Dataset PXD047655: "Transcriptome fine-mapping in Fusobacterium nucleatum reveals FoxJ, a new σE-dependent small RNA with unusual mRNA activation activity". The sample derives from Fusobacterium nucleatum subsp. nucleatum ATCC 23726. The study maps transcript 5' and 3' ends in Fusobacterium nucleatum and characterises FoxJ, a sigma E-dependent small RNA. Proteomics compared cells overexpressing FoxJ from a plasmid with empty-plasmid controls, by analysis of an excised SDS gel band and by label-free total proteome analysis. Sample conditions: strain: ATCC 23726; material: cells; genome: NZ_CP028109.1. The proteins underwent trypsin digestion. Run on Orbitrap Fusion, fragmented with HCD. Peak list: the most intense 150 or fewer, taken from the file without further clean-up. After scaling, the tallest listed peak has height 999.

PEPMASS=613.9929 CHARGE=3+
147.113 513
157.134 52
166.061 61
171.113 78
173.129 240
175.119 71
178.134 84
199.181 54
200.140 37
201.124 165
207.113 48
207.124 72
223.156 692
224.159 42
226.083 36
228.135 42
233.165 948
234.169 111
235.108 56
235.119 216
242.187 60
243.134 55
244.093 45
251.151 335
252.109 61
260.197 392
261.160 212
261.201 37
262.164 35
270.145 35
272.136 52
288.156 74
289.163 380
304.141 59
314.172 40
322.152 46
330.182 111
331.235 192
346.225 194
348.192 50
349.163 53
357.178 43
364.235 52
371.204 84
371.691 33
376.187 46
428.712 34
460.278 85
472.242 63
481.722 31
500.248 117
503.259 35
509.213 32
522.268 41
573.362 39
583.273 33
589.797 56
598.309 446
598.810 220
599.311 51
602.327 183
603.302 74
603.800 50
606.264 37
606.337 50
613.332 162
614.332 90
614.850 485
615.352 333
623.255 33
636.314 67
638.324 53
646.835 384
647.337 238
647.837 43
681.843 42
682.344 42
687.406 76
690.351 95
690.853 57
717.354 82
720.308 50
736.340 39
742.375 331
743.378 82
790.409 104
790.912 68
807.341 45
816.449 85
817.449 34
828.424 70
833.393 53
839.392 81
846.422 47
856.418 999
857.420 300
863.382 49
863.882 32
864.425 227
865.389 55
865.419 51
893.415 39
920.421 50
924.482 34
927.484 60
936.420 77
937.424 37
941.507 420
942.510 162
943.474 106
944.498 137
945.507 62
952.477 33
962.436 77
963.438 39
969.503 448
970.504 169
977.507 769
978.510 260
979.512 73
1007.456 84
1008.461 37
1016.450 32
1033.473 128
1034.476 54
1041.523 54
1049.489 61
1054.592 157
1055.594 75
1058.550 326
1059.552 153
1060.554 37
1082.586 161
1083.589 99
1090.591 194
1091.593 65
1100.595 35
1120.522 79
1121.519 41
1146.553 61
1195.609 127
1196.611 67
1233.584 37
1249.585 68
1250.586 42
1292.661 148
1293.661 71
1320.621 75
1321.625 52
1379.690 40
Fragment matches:
* 147.113 = y1
* 233.165 = a2
* 234.169 = a2 13C
* 242.187 = y2-H2O
* 260.197 = y2
* 261.160 = b2
* 261.201 = y2 13C
* 262.164 = b2 13C
* 270.145 = internal-SIS-H2O
* 288.156 = internal-SIS
* 304.141 = internal-SPH-H2O
* 314.172 = internal-LEA
* 322.152 = internal-SPH
* 330.182 = b3-H2O
* 331.235 = y3
* 348.192 = b3
* 349.163 = internal-PHN
* 357.178 = internal-ENL
* 460.278 = y4
* 509.213 = internal-HNQE
* 573.362 = y5
* 589.797 = y10-NH3 2+
* 598.309 = y10 2+
* 598.810 = y10 2+ 13C
* 599.311 = y10 2+ 13C2
* 606.264 = internal-PHNQE
* 638.324 = y11-NH3 2+
* 646.835 = y11 2+
* 647.337 = y11 2+ 13C
* 647.837 = y11 2+ 13C2
* 681.843 = b12-H2O 2+
* 682.344 = b12-H2O 2+ 13C
* 687.406 = y6
* 690.351 = y12 2+
* 690.853 = y12 2+ 13C
* 720.308 = internal-PHNQEN
* 790.409 = y14 2+
* 790.912 = y14 2+ 13C
* 816.449 = y7
* 817.449 = y7 13C
* 927.484 = y8-NH3
* 944.498 = y8
* 945.507 = y8 13C
* 1041.523 = y9-NH3
* 1058.550 = y9
* 1059.552 = y9 13C
* 1060.554 = y9 13C2
* 1195.609 = y10
* 1196.611 = y10 13C
* 1292.661 = y11
* 1293.661 = y11 13C
* 1379.690 = y12
Match: LFSISPHNQENLEAIK, secure
Mods: none
Formula: C82H130N22O26
Calculated monoisotopic mass: 1838.9527 Da
Intensity explained: 35%
Source protein: N-acetylglucosamine-6-phosphate deacetylase (nagA, D5RCG4)
Taxon: Fusobacterium nucleatum
Measured neutral mass: 1838.957 Da
Residues the ladder does not order: L1-F2
Likely co-fragmented peptide: HILFDVVDNR/2 at m/z 614.33, with y1 175.119, b2 251.151, y2 289.163, b3 364.235, y4 503.259, y5 602.327, y6 717.354, y7 864.425, y8 977.507, y9 1090.591